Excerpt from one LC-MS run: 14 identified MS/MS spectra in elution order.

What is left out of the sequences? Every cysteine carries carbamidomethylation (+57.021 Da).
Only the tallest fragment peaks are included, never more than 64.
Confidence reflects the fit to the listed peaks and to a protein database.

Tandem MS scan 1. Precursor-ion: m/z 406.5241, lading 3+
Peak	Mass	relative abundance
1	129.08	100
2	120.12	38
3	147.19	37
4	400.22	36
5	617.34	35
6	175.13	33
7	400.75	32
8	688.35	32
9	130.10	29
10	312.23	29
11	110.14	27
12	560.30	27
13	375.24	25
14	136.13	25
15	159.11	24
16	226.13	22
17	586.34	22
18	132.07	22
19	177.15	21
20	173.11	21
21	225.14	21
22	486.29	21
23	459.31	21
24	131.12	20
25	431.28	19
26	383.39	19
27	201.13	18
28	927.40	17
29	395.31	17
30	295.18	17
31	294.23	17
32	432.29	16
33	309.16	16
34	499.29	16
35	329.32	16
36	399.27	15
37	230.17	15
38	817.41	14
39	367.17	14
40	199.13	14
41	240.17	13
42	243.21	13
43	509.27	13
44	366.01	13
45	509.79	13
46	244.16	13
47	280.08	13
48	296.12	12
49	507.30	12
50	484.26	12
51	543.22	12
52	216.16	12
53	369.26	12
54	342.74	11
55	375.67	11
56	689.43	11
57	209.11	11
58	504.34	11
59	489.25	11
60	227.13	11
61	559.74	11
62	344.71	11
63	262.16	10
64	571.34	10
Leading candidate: NQSAEAGEHFK
Match confidence: secure
PTMs: none | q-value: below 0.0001 | Source protein: Chaperone protein DnaJ (Nmar_0097, A9A136) | Residues: 38-48 | Precursor neutral mass: 1216.550 Da
Assignments:
| m/z | ion |
|---|---|
| 147.19 | y1 |
| 294.23 | y2 |
| 431.28 | y3 |
| 216.16 | y3^2 |
| 560.30 | y4 |
| 617.34 | y5 |
| 309.16 | y5^2 |
| 688.35 | y6 |
| 344.71 | y6^2 |
| 817.41 | y7 |
| 243.21 | b2 |
| 129.08 | y1-H2O |
| 225.14 | b2-H2O |
| 226.13 | b2-NH3 |
| 400.75 | p-H2O^3 |
| 110.14 | imm H |
| 120.12 | imm F |
| 689.43 | y6+i |

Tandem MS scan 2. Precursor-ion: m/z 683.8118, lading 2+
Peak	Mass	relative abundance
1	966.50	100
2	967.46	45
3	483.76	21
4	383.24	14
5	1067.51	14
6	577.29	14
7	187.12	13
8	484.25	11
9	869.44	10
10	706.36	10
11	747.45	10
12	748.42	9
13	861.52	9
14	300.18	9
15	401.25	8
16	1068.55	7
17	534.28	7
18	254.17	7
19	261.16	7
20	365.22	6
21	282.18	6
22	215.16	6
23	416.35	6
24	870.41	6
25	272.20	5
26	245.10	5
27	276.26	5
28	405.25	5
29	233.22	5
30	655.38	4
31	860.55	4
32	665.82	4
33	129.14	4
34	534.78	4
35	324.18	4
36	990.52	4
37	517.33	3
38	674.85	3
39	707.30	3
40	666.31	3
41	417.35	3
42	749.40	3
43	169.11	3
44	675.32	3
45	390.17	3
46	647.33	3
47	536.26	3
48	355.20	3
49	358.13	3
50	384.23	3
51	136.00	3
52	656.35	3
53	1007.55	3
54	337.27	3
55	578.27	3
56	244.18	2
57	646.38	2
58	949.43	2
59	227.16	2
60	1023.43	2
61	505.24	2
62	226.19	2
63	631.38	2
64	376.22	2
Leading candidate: EGLTPYEGDETR
Match confidence: secure
PTMs: none | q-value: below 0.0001 | Source protein: Roadblock/LAMTOR2 domain-containing protein (Nmar_0996, A9A3G0) | Residues: 42-53 | Precursor neutral mass: 1365.609 Da
Assignments:
| m/z | ion |
|---|---|
| 276.26 | y2 |
| 405.25 | y3 |
| 577.29 | y5 |
| 706.36 | y6 |
| 869.44 | y7 |
| 966.50 | y8 |
| 483.76 | y8^2 |
| 1067.51 | y9 |
| 534.28 | y9^2 |
| 187.12 | b2 |
| 300.18 | b3 |
| 401.25 | b4 |
| 949.43 | y8-NH3 |
| 169.11 | b2-H2O |
| 282.18 | b3-H2O |
| 383.24 | b4-H2O |
| 272.20 | a3 |
| 674.85 | p-H2O^2 |
| 578.27 | y5+i |
| 707.30 | y6+i |
| 870.41 | y7+i |
| 967.46 | y8+i |
| 1068.55 | y9+i |

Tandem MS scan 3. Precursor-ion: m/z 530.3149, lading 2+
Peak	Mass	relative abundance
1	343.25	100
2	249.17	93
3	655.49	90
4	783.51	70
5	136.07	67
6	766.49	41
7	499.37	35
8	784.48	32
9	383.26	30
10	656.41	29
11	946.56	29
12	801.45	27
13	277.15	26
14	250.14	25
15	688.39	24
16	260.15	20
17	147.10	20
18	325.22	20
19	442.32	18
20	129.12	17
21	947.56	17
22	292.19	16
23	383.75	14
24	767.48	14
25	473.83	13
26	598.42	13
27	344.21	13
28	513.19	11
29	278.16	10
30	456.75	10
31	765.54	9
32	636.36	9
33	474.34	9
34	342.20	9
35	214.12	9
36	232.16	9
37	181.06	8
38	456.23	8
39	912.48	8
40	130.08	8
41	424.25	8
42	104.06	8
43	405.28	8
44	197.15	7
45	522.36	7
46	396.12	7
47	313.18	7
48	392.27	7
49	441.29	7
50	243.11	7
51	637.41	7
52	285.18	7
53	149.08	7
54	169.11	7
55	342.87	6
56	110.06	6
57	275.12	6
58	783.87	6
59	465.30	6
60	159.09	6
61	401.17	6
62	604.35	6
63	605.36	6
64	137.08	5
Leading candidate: IYQGGVVPVK
Match confidence: secure
PTMs: none | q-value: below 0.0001 | Source protein: Alanine--tRNA ligase (alaS, A9A565) | Residues: 667-676 | Precursor neutral mass: 1058.615 Da
Assignments:
| m/z | ion |
|---|---|
| 147.10 | y1 |
| 343.25 | y3 |
| 442.32 | y4 |
| 598.42 | y6 |
| 655.49 | y7 |
| 783.51 | y8 |
| 392.27 | y8^2 |
| 946.56 | y9 |
| 473.83 | y9^2 |
| 277.15 | b2 |
| 405.28 | b3 |
| 129.12 | y1-H2O |
| 325.22 | y3-H2O |
| 424.25 | y4-H2O |
| 766.49 | y8-NH3 |
| 249.17 | a2 |
| 136.07 | imm Y |
| 656.41 | y7+i |
| 767.48 | y8-NH3+i |
| 947.56 | y9+i |

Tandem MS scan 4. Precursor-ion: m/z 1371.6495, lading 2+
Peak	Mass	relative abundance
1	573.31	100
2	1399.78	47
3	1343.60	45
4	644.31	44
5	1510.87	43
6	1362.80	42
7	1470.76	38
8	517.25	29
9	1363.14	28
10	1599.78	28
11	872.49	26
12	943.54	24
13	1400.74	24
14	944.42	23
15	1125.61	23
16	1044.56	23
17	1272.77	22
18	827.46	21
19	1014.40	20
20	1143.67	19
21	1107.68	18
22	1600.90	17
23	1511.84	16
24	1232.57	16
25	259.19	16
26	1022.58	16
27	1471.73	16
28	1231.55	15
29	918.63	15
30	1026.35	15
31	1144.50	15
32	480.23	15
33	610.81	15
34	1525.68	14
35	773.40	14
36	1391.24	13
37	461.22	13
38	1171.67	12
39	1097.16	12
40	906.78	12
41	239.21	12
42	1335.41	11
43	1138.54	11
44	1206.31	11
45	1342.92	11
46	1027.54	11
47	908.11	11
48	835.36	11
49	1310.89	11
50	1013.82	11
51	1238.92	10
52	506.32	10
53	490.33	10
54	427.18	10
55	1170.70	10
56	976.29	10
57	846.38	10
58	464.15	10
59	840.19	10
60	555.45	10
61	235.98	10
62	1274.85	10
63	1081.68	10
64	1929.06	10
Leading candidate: TKSEAPAEETVEAPAEETVEAPAEEK
Match confidence: probable
PTMs: none | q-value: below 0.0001 | Source protein: Small ribosomal subunit protein uS4 (rps4, A9A436) | Residues: 167-192 | Precursor neutral mass: 2741.284 Da
Assignments:
| m/z | ion |
|---|---|
| 573.31 | y5 |
| 644.31 | y6 |
| 773.40 | y7 |
| 872.49 | y8 |
| 1231.55 | y11 |
| 1399.78 | y13 |
| 1470.76 | y14 |
| 1599.78 | y15 |
| 1929.06 | y18 |
| 517.25 | b5 |
| 943.54 | b9 |
| 1044.56 | b10 |
| 1143.67 | b11 |
| 1272.77 | b12 |
| 1343.60 | b13 |
| 259.19 | y2-NH3 |
| 1026.35 | b10-H2O |
| 1125.61 | b11-H2O |
| 1362.80 | p-H2O^2 |
| 1144.50 | b11+i |
| 1400.74 | y13+i |
| 1471.73 | y14+i |
| 1600.90 | y15+i |

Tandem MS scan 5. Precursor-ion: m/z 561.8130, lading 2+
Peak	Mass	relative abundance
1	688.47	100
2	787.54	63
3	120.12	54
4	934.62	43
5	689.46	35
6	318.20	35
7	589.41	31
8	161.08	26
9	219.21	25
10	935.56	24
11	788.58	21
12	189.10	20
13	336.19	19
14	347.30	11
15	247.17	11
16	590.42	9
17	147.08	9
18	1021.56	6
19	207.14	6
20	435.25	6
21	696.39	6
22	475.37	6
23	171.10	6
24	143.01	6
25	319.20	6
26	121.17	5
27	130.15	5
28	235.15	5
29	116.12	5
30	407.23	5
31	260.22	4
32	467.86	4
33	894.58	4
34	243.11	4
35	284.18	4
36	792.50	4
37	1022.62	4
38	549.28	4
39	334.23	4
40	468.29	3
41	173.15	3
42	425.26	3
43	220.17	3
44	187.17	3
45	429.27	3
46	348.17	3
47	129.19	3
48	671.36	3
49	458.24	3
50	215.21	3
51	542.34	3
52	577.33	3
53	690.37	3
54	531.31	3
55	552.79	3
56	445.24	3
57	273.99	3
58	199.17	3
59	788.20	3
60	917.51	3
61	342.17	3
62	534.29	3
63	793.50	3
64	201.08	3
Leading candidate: TSFVVNQSLK
Match confidence: secure
PTMs: none | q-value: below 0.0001 | Source protein: Probable cytosol aminopeptidase (pepA, A9A408) | Residues: 36-45 | Precursor neutral mass: 1121.611 Da
Assignments:
| m/z | ion |
|---|---|
| 147.08 | y1 |
| 260.22 | y2 |
| 347.30 | y3 |
| 475.37 | y4 |
| 589.41 | y5 |
| 688.47 | y6 |
| 787.54 | y7 |
| 934.62 | y8 |
| 467.86 | y8^2 |
| 1021.56 | y9 |
| 189.10 | b2 |
| 336.19 | b3 |
| 435.25 | b4 |
| 534.29 | b5 |
| 129.19 | y1-H2O |
| 130.15 | y1-NH3 |
| 671.36 | y6-NH3 |
| 917.51 | y8-NH3 |
| 171.10 | b2-H2O |
| 318.20 | b3-H2O |
| 161.08 | a2 |
| 407.23 | a4 |
| 120.12 | imm F |
| 590.42 | y5+i |
| 689.46 | y6+i |
| 935.56 | y8+i |
| 1022.62 | y9+i |

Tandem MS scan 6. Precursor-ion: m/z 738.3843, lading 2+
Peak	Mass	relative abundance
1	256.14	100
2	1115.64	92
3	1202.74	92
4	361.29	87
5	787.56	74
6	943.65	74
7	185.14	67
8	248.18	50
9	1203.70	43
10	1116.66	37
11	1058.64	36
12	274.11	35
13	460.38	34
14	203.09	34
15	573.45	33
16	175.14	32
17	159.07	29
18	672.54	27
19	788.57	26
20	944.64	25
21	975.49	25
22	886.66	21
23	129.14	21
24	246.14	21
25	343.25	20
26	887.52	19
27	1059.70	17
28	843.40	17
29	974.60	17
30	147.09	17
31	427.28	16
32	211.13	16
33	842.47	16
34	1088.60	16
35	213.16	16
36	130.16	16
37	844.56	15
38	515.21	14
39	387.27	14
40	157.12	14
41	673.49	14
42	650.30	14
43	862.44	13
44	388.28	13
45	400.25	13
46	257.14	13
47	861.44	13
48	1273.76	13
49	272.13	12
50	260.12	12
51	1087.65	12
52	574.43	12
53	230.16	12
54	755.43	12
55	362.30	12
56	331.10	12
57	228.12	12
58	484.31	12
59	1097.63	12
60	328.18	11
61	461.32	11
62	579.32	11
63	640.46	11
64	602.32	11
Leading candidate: DSASGDGVDVLVITK
Match confidence: secure
PTMs: none | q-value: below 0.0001 | Source protein: Proteasome subunit beta 1 (psmB1, A9A4A1) | Residues: 173-187 | Precursor neutral mass: 1474.754 Da
Assignments:
| m/z | ion |
|---|---|
| 147.09 | y1 |
| 248.18 | y2 |
| 361.29 | y3 |
| 460.38 | y4 |
| 573.45 | y5 |
| 672.54 | y6 |
| 787.56 | y7 |
| 886.66 | y8 |
| 943.65 | y9 |
| 1058.64 | y10 |
| 1115.64 | y11 |
| 1202.74 | y12 |
| 1273.76 | y13 |
| 203.09 | b2 |
| 274.11 | b3 |
| 129.14 | y1-H2O |
| 185.14 | b2-H2O |
| 256.14 | b3-H2O |
| 400.25 | b5-H2O |
| 515.21 | b6-H2O |
| 175.14 | a2 |
| 246.14 | a3 |
| 343.25 | y3-H2O or b4-H2O |
| 1097.63 | y11-H2O or b12-H2O |
| 362.30 | y3+i |
| 461.32 | y4+i |
| 574.43 | y5+i |
| 673.49 | y6+i |
| 788.57 | y7+i |
| 944.64 | y9+i |
| 1059.70 | y10+i |
| 1116.66 | y11+i |
| 1203.70 | y12+i |

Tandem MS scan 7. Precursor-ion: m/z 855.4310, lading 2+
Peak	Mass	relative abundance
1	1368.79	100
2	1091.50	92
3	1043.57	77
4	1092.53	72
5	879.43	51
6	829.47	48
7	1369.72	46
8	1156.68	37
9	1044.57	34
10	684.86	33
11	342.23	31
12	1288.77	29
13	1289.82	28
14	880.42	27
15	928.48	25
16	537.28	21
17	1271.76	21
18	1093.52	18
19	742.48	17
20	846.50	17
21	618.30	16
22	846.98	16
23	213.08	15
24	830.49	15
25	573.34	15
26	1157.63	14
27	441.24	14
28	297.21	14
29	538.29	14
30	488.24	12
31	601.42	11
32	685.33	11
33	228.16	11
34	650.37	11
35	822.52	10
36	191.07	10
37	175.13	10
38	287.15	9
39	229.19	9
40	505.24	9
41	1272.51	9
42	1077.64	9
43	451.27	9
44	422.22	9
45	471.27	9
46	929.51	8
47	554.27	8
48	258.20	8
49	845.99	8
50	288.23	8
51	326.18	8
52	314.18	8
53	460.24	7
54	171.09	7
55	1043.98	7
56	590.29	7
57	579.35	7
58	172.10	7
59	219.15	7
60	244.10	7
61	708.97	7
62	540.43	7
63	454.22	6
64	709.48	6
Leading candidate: LGGNPDIDVSYQYLR
Match confidence: secure
PTMs: none | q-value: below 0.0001 | Source protein: Tryptophan--tRNA ligase (Nmar_1490, A9A4T2) | Residues: 295-309 | Precursor neutral mass: 1708.847 Da
Assignments:
| m/z | ion |
|---|---|
| 175.13 | y1 |
| 288.23 | y2 |
| 451.27 | y3 |
| 579.35 | y4 |
| 742.48 | y5 |
| 829.47 | y6 |
| 928.48 | y7 |
| 1043.57 | y8 |
| 1156.68 | y9 |
| 1271.76 | y10 |
| 1368.79 | y11 |
| 684.86 | y11^2 |
| 171.09 | b2 |
| 228.16 | b3 |
| 342.23 | b4 |
| 554.27 | b6 |
| 422.22 | b5-NH3 |
| 537.28 | b6-NH3 |
| 650.37 | b7-NH3 |
| 314.18 | a4 |
| 846.50 | p-H2O^2 |
| 830.49 | y6+i |
| 929.51 | y7+i |
| 1157.63 | y9+i |
| 1369.72 | y11+i |

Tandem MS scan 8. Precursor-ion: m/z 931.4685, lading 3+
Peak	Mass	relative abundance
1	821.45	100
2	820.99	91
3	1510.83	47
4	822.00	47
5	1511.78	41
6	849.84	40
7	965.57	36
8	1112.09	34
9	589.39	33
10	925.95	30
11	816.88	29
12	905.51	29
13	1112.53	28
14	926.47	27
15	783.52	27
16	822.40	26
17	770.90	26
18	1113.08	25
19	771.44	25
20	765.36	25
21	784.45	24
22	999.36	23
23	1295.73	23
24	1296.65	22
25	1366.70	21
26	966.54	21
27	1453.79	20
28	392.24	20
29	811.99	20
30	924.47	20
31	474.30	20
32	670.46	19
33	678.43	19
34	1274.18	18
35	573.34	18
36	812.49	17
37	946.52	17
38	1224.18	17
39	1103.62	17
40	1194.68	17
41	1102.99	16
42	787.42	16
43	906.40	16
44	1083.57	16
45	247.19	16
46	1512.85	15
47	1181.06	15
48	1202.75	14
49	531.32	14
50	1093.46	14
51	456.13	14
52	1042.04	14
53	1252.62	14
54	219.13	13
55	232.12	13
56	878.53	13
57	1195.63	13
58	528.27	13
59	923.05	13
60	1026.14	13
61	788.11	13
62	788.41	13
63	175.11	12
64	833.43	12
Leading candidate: FVVSHGGLSVGPDGGSHQQIEDIGIMR
Match confidence: secure
PTMs: none | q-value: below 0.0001 | Source protein: Transketolase central region (Nmar_0300, A9A412) | Residues: 111-137 | Precursor neutral mass: 2791.384 Da
Assignments:
| m/z | ion |
|---|---|
| 175.11 | y1 |
| 589.39 | y5 |
| 833.43 | y7 |
| 946.52 | y8 |
| 1202.75 | y10 |
| 670.46 | y11^2 |
| 770.90 | y14^2 |
| 905.51 | y17^2 |
| 1083.57 | y21^2 |
| 1112.09 | y22^2 |
| 1181.06 | y23^2 |
| 1224.18 | y24^2 |
| 849.84 | y25^3 |
| 247.19 | b2 |
| 1252.62 | b13 |
| 1366.70 | b15 |
| 1453.79 | b16 |
| 965.57 | b10-H2O |
| 219.13 | a2 |
| 1102.99 | b22^2 or y22-H2O^2 |
| 966.54 | b10-H2O+i |

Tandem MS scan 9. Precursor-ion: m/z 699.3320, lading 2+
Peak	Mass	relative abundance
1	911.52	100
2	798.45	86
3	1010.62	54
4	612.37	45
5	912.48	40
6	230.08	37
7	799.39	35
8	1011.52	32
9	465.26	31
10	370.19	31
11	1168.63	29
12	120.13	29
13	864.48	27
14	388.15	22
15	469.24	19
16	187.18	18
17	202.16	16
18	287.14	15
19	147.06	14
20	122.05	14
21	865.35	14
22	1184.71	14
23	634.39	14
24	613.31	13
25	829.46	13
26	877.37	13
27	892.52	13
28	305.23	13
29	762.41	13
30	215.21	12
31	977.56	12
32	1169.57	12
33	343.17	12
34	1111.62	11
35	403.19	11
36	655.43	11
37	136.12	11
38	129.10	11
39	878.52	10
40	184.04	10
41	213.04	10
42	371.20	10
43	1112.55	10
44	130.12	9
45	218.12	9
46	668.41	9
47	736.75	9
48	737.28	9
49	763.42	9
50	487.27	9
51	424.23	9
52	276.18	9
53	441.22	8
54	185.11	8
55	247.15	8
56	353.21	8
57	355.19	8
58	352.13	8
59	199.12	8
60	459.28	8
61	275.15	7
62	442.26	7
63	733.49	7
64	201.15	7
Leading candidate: NDGTVLWFCSAK
Match confidence: secure
PTMs: only the fixed ones | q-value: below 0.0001 | Source protein: Large ribosomal subunit protein eL24 (rpl24e, A9A2Z5) | Residues: 26-37 | Precursor neutral mass: 1396.649 Da
Assignments:
| m/z | ion |
|---|---|
| 147.06 | y1 |
| 218.12 | y2 |
| 305.23 | y3 |
| 465.26 | y4 |
| 612.37 | y5 |
| 798.45 | y6 |
| 911.52 | y7 |
| 1010.62 | y8 |
| 1111.62 | y9 |
| 1168.63 | y10 |
| 230.08 | b2 |
| 287.14 | b3 |
| 388.15 | b4 |
| 487.27 | b5 |
| 129.10 | y1-H2O |
| 201.15 | y2-NH3 |
| 213.04 | b2-NH3 |
| 370.19 | b4-H2O |
| 469.24 | b5-H2O |
| 202.16 | a2 |
| 459.28 | a5 |
| 120.13 | imm F |
| 613.31 | y5+i |
| 799.39 | y6+i |
| 912.48 | y7+i |
| 1011.52 | y8+i |
| 1112.55 | y9+i |
| 1169.57 | y10+i |

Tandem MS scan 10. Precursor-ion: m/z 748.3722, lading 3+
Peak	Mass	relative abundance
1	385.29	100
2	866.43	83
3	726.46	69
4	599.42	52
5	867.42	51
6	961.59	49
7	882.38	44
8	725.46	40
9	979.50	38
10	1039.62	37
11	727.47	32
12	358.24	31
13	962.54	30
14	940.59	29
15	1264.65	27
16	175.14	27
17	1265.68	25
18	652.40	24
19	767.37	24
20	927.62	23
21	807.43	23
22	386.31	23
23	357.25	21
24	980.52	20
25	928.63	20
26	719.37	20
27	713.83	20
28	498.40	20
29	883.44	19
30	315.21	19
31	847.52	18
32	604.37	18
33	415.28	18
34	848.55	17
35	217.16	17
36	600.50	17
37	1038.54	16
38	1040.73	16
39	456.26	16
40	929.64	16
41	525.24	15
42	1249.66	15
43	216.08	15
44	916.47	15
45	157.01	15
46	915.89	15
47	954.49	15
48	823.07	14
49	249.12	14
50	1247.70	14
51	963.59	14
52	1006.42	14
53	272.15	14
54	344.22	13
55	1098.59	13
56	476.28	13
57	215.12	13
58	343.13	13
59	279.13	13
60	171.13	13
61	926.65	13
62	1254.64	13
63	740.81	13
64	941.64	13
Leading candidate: NDGHEVDVISSENTFTIPIR
Match confidence: secure
PTMs: none | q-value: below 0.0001 | Source protein: Glycosyl transferase group 1 (Nmar_0116, A9A155) | Residues: 29-48 | Precursor neutral mass: 2242.095 Da
Assignments:
| m/z | ion |
|---|---|
| 175.14 | y1 |
| 385.29 | y3 |
| 498.40 | y4 |
| 599.42 | y5 |
| 847.52 | y7 |
| 961.59 | y8 |
| 1264.65 | y11 |
| 652.40 | b6 |
| 767.37 | b7 |
| 866.43 | b8 |
| 979.50 | b9 |
| 823.07 | b15^2 |
| 1247.70 | y11-NH3 |
| 386.31 | y3+i |
| 600.50 | y5+i |
| 867.42 | b8+i |
| 962.54 | y8+i |
| 980.52 | b9+i |
| 1265.68 | y11+i |

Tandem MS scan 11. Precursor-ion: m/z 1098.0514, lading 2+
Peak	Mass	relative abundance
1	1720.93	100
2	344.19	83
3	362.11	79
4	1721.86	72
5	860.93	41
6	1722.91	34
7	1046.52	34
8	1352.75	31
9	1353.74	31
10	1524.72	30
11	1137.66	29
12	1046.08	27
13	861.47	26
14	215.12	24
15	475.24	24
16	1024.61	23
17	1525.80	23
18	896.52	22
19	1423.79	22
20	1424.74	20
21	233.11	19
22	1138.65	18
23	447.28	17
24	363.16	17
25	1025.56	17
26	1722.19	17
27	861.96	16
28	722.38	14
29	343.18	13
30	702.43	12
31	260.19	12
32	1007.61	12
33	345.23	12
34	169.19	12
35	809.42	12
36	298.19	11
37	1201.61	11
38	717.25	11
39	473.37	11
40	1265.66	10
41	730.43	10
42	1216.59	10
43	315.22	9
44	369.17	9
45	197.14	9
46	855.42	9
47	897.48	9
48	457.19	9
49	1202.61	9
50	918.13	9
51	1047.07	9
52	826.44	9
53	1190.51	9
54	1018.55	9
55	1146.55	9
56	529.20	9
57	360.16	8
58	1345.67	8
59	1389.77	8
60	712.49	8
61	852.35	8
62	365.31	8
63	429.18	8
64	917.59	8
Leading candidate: MTEIPVTASQIQSSGEFELK
Match confidence: secure
PTMs: none | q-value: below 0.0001 | Source protein: Copper resistance D domain protein (Nmar_1652, A9A1N3) | Residues: 872-891 | Precursor neutral mass: 2194.088 Da
Assignments:
| m/z | ion |
|---|---|
| 260.19 | y2 |
| 722.38 | y6 |
| 809.42 | y7 |
| 896.52 | y8 |
| 1024.61 | y9 |
| 1137.66 | y10 |
| 1265.66 | y11 |
| 1352.75 | y12 |
| 1423.79 | y13 |
| 712.49 | y13^2 |
| 1524.72 | y14 |
| 1720.93 | y16 |
| 860.93 | y16^2 |
| 917.59 | y17^2 |
| 233.11 | b2 |
| 362.11 | b3 |
| 475.24 | b4 |
| 1007.61 | y9-NH3 |
| 215.12 | b2-H2O |
| 344.19 | b3-H2O |
| 457.19 | b4-H2O |
| 447.28 | a4 |
| 363.16 | b3+i |
| 897.48 | y8+i |
| 1025.56 | y9+i |
| 1138.65 | y10+i |
| 1353.74 | y12+i |
| 1424.74 | y13+i |
| 1525.80 | y14+i |
| 1721.86 | y16+i |

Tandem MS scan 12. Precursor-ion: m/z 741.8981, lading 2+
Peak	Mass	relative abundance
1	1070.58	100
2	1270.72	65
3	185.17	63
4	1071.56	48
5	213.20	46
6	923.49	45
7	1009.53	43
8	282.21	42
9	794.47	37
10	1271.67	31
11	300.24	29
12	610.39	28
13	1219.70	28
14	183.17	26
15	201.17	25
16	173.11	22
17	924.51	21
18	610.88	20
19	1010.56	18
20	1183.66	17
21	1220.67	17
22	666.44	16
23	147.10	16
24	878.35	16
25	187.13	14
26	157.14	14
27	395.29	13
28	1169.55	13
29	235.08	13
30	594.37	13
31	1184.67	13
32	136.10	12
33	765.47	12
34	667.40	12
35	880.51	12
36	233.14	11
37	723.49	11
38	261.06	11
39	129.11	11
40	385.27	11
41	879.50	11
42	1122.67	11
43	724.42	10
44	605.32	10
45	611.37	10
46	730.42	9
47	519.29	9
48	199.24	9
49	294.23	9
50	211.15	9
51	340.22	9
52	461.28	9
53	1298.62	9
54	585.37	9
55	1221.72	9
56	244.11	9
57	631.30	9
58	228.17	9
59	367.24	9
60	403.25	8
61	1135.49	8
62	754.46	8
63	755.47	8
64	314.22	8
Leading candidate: VLSIFEAENSVFK
Match confidence: secure
PTMs: none | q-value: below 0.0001 | Source protein: Transcriptional regulator, AsnC family (Nmar_1715, A9A2T4) | Residues: 123-135 | Precursor neutral mass: 1481.782 Da
Assignments:
| m/z | ion |
|---|---|
| 147.10 | y1 |
| 294.23 | y2 |
| 594.37 | y5 |
| 723.49 | y6 |
| 794.47 | y7 |
| 923.49 | y8 |
| 1070.58 | y9 |
| 1183.66 | y10 |
| 1270.72 | y11 |
| 213.20 | b2 |
| 300.24 | b3 |
| 129.11 | y1-H2O |
| 282.21 | b3-H2O |
| 395.29 | b4-H2O |
| 185.17 | a2 |
| 385.27 | a4 |
| 924.51 | y8+i |
| 1071.56 | y9+i |
| 1184.67 | y10+i |
| 1271.67 | y11+i |

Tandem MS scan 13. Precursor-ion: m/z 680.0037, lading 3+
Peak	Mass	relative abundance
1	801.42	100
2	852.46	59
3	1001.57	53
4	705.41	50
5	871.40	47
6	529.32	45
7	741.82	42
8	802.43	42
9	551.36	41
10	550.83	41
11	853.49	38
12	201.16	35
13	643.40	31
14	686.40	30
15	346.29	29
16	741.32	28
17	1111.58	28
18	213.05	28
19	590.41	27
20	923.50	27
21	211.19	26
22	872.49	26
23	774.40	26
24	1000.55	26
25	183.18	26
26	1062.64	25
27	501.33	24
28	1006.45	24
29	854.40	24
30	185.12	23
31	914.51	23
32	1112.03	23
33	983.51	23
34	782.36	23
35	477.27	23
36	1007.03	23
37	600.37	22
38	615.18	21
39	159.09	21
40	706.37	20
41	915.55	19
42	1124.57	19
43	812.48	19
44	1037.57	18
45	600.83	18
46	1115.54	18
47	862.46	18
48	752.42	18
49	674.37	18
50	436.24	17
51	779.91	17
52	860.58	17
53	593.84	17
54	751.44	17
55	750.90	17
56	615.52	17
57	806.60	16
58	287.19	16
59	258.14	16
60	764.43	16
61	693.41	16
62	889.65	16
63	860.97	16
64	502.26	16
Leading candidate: TRDEIADLSNAFDLMAQK
Match confidence: secure
PTMs: none | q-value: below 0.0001 | Source protein: histidine kinase (Nmar_1766, A9A3W2) | Residues: 351-368 | Precursor neutral mass: 2036.989 Da
Assignments:
| m/z | ion |
|---|---|
| 346.29 | y3 |
| 477.27 | y4 |
| 590.41 | y5 |
| 705.41 | y6 |
| 852.46 | y7 |
| 923.50 | y8 |
| 1037.57 | y9 |
| 1124.57 | y10 |
| 686.40 | b6 |
| 801.42 | b7 |
| 914.51 | b8 |
| 1001.57 | b9 |
| 501.33 | b9^2 |
| 1115.54 | b10 |
| 593.84 | b11^2 |
| 983.51 | b9-H2O |
| 258.14 | b2 or y2-NH3 |
| 674.37 | p-H2O^3 |
| 706.37 | y6+i |
| 802.43 | b7+i |
| 853.49 | y7+i |

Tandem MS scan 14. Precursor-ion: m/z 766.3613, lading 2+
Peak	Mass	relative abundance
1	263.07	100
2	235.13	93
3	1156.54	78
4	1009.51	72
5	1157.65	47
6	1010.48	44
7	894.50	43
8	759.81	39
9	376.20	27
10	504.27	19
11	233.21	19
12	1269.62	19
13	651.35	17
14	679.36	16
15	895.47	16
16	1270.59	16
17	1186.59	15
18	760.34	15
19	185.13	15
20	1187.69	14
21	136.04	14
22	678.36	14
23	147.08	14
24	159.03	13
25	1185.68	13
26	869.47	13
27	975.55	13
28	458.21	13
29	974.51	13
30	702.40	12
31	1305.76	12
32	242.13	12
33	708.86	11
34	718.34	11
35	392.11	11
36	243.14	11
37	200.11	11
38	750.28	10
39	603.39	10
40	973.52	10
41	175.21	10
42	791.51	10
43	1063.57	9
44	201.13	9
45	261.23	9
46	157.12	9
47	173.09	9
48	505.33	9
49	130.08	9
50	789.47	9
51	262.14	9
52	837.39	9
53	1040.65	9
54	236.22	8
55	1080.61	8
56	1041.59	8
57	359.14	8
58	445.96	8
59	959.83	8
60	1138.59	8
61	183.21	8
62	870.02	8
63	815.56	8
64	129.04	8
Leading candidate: DFLFDGWFDEIK
Match confidence: secure
PTMs: none | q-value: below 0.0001 | Source protein: 5-carboxymethyl-2-hydroxymuconate Delta-isomerase (Nmar_0310, A9A422) | Residues: 42-53 | Precursor neutral mass: 1530.708 Da
Assignments:
| m/z | ion |
|---|---|
| 147.08 | y1 |
| 504.27 | y4 |
| 651.35 | y5 |
| 837.39 | y6 |
| 894.50 | y7 |
| 1009.51 | y8 |
| 1156.54 | y9 |
| 1269.62 | y10 |
| 708.86 | y11^2 |
| 263.07 | b2 |
| 376.20 | b3 |
| 129.04 | y1-H2O |
| 130.08 | y1-NH3 |
| 242.13 | y2-H2O |
| 235.13 | a2 |
| 159.03 | imm W |
| 895.47 | y7+i |
| 1010.48 | y8+i |
| 1157.65 | y9+i |
| 1270.59 | y10+i |

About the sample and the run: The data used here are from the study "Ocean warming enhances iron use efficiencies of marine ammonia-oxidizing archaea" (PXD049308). The sample derives from Nitrosopumilus maritimus SCM1. Conditions of this sample: strain: SCM1; material: whole cells; medium: trace metal clean medium with 1 mM ammonia. The digest was prepared with trypsin. What were the spectra measured on? Orbitrap Fusion. Fragment m/z values are accurate only to about 0.5.